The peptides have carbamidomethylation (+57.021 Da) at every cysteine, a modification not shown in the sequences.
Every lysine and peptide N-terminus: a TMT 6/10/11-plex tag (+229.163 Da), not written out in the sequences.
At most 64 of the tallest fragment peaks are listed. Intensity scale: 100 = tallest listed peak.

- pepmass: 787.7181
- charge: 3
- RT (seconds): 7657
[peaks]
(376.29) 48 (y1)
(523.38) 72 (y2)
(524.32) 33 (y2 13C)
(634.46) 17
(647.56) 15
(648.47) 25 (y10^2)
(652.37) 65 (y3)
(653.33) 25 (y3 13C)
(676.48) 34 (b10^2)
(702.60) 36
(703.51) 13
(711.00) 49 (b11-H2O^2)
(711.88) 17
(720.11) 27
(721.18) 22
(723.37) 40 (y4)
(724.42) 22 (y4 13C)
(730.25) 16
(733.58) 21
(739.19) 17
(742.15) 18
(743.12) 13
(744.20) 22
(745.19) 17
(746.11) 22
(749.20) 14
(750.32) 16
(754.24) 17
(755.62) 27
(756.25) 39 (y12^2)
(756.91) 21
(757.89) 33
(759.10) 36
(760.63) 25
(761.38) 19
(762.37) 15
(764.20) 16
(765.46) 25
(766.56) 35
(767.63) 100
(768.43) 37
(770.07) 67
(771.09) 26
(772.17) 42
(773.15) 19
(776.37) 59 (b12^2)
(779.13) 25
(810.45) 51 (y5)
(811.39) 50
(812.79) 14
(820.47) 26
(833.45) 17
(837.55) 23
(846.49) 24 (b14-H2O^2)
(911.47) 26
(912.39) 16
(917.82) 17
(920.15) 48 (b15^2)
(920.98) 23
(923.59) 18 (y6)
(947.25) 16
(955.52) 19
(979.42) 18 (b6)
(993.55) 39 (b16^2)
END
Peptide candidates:
1. VMNM(ox)EESNNGSLSAEFK | 50%
2. VM(ox)NMEESNNGSLSAEFK | 50%
Protein match: Signal transducer and activator of transcription 3 (Stat3, P42227) | Position in protein: 393-409 | Precursor neutral mass: 2360.132 Da

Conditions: Organism: Mus musculus. The protease used was trypsin. Fragmentation: CID; instrument: Orbitrap Fusion Lumos. Fragment tolerance: 0.5 m/z.